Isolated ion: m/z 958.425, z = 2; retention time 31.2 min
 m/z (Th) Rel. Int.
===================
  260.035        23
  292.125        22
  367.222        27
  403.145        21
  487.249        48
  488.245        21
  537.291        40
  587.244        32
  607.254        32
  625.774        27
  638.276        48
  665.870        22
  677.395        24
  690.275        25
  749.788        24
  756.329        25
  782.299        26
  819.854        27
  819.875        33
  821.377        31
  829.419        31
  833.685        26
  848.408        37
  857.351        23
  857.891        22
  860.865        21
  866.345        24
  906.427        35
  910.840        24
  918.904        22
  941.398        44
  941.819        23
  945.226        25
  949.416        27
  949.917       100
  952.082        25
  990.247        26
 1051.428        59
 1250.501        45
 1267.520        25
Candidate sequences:
- NYHSGNDVEAYEYLNK	fairly high
Cleavages seen: 4 of 15
From protein: NEDD8 ultimate buster 1 (NUB1, Q9Y5A7)
Residues: 350-365
Order taken from the database: N1-Y2, H3-A10, Y13-K16
Explained peaks:
- precursor-NH3 2+, 949.917
- b11, 1250.501
- y14 2+, 819.875
- y6, 829.419
- precursor-H2O 2+, 949.416
- b14-NH3 2+, 819.854
- b12 2+, 690.275

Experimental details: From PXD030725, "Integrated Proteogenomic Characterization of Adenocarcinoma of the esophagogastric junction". The sample analysed here came from Homo sapiens. Experimental condition: material: esophagogastric junction tissue. The digest was prepared with trypsin. The mass spectrometer was autoflex.